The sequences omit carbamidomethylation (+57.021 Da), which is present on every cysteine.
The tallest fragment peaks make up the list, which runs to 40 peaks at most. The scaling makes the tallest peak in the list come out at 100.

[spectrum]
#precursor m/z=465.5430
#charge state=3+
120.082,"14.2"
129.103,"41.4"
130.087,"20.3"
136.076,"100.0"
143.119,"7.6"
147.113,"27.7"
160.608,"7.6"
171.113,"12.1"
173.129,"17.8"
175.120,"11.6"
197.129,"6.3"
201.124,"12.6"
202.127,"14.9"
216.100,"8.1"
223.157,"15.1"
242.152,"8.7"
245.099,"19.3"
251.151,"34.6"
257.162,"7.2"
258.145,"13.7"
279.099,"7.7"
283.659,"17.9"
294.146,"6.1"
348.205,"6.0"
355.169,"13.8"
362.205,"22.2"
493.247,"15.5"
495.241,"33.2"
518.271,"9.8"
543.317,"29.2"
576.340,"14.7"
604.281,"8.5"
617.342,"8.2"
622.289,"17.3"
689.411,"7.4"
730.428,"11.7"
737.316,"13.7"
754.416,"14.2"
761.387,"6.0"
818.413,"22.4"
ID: HLPM(+15.99)YDEMSQK, 0.99
Modified residues: oxidation on M4
Calculated mass: 1393.6006 Da
Residues whose order the peaks leave open: H1-L2, S9-Q10
Labelled peaks: 147.113 [y1]; 362.205 [y3]; 493.247 [y4]; 622.289 [y5]; 737.316 [y6]; 251.151 [b2]; 348.205 [b3]; 495.241 [b4]; 129.103 [y1-H2O]; 130.087 [y1-NH3]; 257.162 [y2-H2O]; 258.145 [y2-NH3]; 604.281 [y5-H2O]; 223.157 [a2]; 216.100 [SQ internal]; 279.099 [YD internal]; 136.076 [immonium Y]

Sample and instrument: The specimen is from Arabidopsis thaliana. Conditions of this sample: strain: Col-0; genotype: wild type; material: seedlings (cotyledons); treatment: none (no lincomycin); time: 6 days after sowing; extract: soluble protein fraction. Proteins were proteolysed with trypsin. Instrument | Q Exactive.